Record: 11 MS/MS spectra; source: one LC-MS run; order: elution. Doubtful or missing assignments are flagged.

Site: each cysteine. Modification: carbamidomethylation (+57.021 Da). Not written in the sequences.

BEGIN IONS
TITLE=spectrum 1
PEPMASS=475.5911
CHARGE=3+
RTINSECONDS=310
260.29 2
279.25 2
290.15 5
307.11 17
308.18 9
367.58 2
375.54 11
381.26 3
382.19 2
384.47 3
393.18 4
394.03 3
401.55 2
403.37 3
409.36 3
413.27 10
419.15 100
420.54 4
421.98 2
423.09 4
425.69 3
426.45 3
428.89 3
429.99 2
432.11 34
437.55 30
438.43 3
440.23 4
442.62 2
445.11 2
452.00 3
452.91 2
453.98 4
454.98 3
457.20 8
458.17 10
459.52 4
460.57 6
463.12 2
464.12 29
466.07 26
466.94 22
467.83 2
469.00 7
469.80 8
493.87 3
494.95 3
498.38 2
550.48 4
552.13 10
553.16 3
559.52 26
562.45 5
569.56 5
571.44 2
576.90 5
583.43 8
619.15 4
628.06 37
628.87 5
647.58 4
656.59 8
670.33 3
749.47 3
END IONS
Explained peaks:
260.29: y2
375.54: b7-H2O^2+ or b7-NH3^2+
419.15: y10^3+ or b4-H2O
432.11: b11^3+ or b8-H2O^2+
437.55: y7^2+
552.13: b5
553.16: b5 M+1
559.52: y9^2+
583.43: b10^2+
628.06: y10^2+
Top candidate: GIHEDSQNRKKL
Conf.: 0.99
Theoretical neutral mass: 1423.7532 Da | Share of listed intensity explained: 47% | Cleavages seen: 4 of 11 | Protein: Heat shock protein HSP 90-alpha (HSP90AA1, P07900) | Protein's organism: Homo sapiens

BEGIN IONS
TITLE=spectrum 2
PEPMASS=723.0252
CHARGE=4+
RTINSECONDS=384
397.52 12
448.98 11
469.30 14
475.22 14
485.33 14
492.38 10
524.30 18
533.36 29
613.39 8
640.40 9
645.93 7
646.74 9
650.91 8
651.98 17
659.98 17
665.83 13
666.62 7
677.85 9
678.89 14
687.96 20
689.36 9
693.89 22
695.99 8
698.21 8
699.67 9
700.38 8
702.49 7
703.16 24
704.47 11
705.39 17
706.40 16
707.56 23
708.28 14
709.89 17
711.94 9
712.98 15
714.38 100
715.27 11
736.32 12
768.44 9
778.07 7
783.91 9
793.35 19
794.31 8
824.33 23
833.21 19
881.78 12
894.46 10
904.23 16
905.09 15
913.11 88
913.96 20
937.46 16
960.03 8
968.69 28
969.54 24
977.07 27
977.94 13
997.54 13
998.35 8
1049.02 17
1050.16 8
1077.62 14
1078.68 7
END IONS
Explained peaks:
469.30: b8^2+
524.30: y4
533.36: b9^2+ or b4-H2O
613.39: b10^2+
677.85: b11^2+
736.32: y6
768.44: y13^2+
793.35: y7
794.31: y7 M+1
824.33: b7
894.46: y8
913.11: y15^2+
937.46: b8
977.07: y16^2+
1049.02: b17^2+
Top candidate: CSM[Oxidation]REGSLQCECEHNTTGPDCGKC
Conf.: 0.99
Theoretical neutral mass: 2888.0711 Da | Share of listed intensity explained: 30% | Cleavages seen: 9 of 23 | Protein: Netrin-G2 (NTNG2, Q96CW9) | Protein's organism: Homo sapiens

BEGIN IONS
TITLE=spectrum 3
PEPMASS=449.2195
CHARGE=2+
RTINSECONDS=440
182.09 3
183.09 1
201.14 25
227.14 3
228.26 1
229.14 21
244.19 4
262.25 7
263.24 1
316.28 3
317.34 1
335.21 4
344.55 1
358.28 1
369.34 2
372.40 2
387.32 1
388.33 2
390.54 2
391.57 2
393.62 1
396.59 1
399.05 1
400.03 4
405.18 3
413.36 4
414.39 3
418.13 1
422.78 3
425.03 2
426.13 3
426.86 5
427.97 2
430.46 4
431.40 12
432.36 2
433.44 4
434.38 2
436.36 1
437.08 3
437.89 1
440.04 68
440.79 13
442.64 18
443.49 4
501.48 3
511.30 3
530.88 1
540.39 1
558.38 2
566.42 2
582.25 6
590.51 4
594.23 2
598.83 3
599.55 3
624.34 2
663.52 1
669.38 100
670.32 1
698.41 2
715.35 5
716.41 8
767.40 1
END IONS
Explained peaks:
182.09: y1
201.14: a2
229.14: b2
316.28: b3
335.21: y6^2+
440.04: precursor-H2O^2+
511.30: y4
582.25: y5
669.38: y6
670.32: y6 M+1
716.41: b7
Top candidate: DISASNKY
Conf.: 0.80
Alternatives: DISAKSNY (0.05); anything else (0.15)
The fragments do not clearly separate these candidates.

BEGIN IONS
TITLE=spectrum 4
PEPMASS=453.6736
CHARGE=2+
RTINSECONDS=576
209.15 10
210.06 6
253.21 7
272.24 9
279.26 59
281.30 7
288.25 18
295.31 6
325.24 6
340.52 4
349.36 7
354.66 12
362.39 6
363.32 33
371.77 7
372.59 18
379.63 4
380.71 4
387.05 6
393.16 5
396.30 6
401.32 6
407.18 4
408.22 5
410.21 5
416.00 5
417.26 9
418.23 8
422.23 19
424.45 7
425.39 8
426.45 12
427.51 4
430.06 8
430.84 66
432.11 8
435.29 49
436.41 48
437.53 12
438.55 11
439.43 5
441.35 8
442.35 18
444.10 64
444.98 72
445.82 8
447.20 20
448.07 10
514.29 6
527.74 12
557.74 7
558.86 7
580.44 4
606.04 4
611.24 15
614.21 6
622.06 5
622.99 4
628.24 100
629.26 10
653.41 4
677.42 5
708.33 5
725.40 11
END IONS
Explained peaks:
279.26: y2
363.32: b6^2+
393.16: y3
444.98: precursor-H2O^2+
514.29: b4
611.24: b5-NH3
628.24: b5
629.26: b5 M+1
708.33: b6-NH3
725.40: b6
Top candidate: CSHENPY
Conf.: 0.80
Alternatives: anything else (0.20)

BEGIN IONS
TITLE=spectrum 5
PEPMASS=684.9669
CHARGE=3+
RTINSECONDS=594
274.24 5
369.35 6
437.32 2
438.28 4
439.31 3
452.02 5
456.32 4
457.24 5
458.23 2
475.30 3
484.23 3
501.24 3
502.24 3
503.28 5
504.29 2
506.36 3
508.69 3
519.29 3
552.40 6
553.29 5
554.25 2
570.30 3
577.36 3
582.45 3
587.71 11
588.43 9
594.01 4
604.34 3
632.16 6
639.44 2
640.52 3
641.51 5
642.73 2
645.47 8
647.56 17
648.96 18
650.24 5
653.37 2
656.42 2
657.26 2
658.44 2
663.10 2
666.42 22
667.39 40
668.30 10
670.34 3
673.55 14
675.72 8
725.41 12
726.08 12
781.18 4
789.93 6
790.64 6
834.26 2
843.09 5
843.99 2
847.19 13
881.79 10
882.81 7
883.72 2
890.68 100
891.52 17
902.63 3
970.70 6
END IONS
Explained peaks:
274.24: b2
369.35: y3
475.30: b4
506.36: y4
552.40: y10^2+
577.36: y5
587.71: y11^2+
604.34: b5
645.47: y12^2+
647.56: y17^3+
673.55: b12-H2O^2+ or y6-NH3
725.41: y13^2+
789.93: y14^2+
847.19: y15^2+
890.68: y16^2+
902.63: y8
Top candidate: LCSNECDASNPDLAHPPR
Conf.: 0.99
Theoretical neutral mass: 2051.8789 Da | Share of listed intensity explained: 43% | Cleavages seen: 12 of 17 | Protein: Netrin-G2 (NTNG2, Q96CW9) | Protein's organism: Homo sapiens

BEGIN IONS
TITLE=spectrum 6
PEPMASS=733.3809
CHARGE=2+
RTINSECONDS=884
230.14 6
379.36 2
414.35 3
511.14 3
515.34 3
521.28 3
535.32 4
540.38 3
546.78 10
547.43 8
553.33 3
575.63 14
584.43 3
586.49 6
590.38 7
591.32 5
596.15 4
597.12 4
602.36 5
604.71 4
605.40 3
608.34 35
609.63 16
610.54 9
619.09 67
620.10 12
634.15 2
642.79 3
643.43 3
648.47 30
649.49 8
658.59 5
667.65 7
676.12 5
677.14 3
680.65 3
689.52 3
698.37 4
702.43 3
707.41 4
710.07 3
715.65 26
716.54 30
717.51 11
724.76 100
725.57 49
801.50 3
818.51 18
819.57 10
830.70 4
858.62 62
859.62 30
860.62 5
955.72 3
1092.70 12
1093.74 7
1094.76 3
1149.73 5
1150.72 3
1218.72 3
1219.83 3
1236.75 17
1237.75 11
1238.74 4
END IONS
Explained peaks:
230.14: y2
535.32: b5
546.78: b10^2+
575.63: b11^2+
590.38: y6-H2O
608.34: y6
619.09: b12^2+
648.47: b6
649.49: b6 M+1
724.76: precursor-H2O^2+
801.50: y8-NH3
818.51: y8
819.57: y8 M+1
858.62: b8
859.62: b8 M+1
955.72: b9
1092.70: b10
1093.74: b10 M+1
1149.73: b11
1150.72: b11 M+1
1218.72: b12-H2O
1236.75: b12
1237.75: b12 M+1
Top candidate: RAGSYLPLPHGSPN
Conf.: 0.99
Theoretical neutral mass: 1464.7474 Da | Share of listed intensity explained: 62% | Cleavages seen: 7 of 13 | Protein: Netrin-G2 (NTNG2, Q96CW9) | Protein's organism: Homo sapiens

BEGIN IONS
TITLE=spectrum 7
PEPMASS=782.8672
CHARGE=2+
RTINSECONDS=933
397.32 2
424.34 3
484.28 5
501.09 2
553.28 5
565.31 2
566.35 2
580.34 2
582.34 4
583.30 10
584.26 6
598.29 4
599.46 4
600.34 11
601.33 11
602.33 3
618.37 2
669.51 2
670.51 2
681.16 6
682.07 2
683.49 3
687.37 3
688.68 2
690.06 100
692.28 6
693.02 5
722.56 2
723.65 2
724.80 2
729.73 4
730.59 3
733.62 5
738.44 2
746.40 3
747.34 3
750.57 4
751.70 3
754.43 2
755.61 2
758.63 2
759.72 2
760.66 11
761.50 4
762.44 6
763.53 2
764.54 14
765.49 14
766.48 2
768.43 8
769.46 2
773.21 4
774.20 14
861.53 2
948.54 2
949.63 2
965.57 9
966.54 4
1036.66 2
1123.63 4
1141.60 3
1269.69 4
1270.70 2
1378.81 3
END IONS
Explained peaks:
553.28: y4
582.34: b7-H2O
583.30: b7-NH3
600.34: b7
690.06: y12^2+
762.44: y6-NH3
763.53: y6-NH3 M+1
768.43: b8-H2O
774.20: precursor-H2O^2+
948.54: y7-NH3
965.57: y7
966.54: y7 M+1
1036.66: y8
1141.60: b11
1269.69: b12
1270.70: b12 M+1
1378.81: y12
Top candidate: VSPSASAWPEEKNY
Conf.: 0.99
Theoretical neutral mass: 1563.7205 Da | Share of listed intensity explained: 52% | Cleavages seen: 6 of 13 | Protein: Glutaminyl-peptide cyclotransferase (QPCT, Q16769) | Protein's organism: Homo sapiens

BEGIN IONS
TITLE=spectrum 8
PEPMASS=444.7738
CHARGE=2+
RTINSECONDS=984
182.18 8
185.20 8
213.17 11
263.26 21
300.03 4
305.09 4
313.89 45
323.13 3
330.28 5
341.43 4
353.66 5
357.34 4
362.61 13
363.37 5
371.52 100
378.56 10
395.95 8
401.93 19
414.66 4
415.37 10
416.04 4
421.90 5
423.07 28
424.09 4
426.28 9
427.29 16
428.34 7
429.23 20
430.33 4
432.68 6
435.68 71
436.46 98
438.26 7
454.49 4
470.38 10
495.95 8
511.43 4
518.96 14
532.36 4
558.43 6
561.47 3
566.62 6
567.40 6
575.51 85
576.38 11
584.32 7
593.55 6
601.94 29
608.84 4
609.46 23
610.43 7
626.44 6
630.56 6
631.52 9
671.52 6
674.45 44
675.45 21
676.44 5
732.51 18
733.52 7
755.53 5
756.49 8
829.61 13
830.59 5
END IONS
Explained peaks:
263.26: y2
313.89: b5^2+
357.34: b3
362.61: b6^2+
435.68: precursor-H2O^2+
470.38: b4
532.36: y4
609.46: b5-NH3
610.43: b5-NH3 M+1
626.44: b5
631.52: y5
732.51: y6
733.52: y6 M+1
Top candidate: RTVIRPF
Conf.: 0.99
Theoretical neutral mass: 887.5341 Da | Share of listed intensity explained: 25% | Cleavages seen: 6 of 6 | Protein: Galectin-3-binding protein (LGALS3BP, Q08380) | Protein's organism: Homo sapiens

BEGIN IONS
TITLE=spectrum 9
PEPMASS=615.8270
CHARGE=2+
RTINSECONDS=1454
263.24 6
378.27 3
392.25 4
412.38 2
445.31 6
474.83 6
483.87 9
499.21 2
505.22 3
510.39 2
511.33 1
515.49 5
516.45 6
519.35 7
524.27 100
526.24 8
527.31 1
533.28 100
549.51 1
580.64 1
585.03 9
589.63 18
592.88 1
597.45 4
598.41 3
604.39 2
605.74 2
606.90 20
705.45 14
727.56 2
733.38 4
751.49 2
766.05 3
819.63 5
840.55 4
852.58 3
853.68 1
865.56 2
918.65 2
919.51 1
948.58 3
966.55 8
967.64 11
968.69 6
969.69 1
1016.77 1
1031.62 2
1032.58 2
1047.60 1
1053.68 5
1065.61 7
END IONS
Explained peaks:
526.24: b5
527.31: b5 M+1
606.90: precursor-H2O^2+
705.45: y6
733.38: b7-H2O
751.49: b7
948.58: b9-H2O
966.55: b9
1047.60: b10-H2O
1065.61: b10
Top candidate: QVALNPQNTVF
Conf.: 0.90
Theoretical neutral mass: 1229.6404 Da | Share of listed intensity explained: 16% | Cleavages seen: 4 of 10 | Protein: Heat shock 70 kDa protein 1A (HSPA1A, P0DMV8) | Protein's organism: Homo sapiens

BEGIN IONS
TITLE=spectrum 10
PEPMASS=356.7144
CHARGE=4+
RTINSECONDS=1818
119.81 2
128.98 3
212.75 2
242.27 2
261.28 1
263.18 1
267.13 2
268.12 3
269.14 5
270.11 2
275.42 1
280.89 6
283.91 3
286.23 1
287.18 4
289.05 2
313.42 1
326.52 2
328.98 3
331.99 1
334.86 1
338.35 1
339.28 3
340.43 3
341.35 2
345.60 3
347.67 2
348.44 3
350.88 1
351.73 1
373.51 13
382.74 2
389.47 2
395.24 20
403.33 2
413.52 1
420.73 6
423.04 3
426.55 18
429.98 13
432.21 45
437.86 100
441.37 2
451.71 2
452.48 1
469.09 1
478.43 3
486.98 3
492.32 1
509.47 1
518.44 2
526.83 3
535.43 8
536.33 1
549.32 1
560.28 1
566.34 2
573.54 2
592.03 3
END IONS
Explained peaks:
242.27: b2
373.51: y6^2+
395.24: y10^3+
429.98: y7^2+
437.86: y11^3+
486.98: y8^2+
535.43: y9^2+
566.34: b5
592.03: y10^2+
Top candidate: IKLPNLGKHEKF
Conf.: 0.99
Theoretical neutral mass: 1422.8347 Da | Share of listed intensity explained: 50% | Cleavages seen: 6 of 11 | Protein: Creatine kinase B-type (CKB, P12277) | Protein's organism: Homo sapiens

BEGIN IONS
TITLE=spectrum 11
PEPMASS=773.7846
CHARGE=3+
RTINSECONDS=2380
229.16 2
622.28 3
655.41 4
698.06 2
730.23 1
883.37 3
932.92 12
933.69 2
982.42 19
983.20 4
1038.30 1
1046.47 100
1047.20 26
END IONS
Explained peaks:
229.16: y2
883.37: b17^2+
932.92: b18^2+ or y17^2+
982.42: b19^2+ or y18^2+
1046.47: b20^2+
Top candidate: AGINVRKGGISNILEELVVQPL
Conf.: 0.60
Alternatives: anything else (0.40)

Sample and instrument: The sample was sourced from Homo sapiens. Experimental condition: strain: Expi293F; material: purified protein from PI-PLC-released cell supernatant; genotype: transient expression of HA-NTNG2; extract: HA affinity purification, in-gel chymotrypsin digest. The enzyme used for digestion was chymotrypsin. These spectra were measured on LTQ Orbitrap Velos. Low-resolution MS/MS; allow 0.5 m/z on fragment masses.